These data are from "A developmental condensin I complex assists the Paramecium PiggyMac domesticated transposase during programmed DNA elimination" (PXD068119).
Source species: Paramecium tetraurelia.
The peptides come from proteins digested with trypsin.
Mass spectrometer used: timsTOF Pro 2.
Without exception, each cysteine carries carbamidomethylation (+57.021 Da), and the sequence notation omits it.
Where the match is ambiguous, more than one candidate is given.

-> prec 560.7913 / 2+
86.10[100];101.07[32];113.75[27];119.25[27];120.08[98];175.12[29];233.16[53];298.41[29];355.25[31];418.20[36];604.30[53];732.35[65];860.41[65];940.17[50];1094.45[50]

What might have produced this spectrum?
LFQQSVENR
Match confidence: firm

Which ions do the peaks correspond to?
y1 175.12 | y3 418.20 | y6 732.35 | y7 860.41 | b5 604.30 | a2 233.16 | imm L/I 86.10 | imm Q 101.07 | imm F 120.08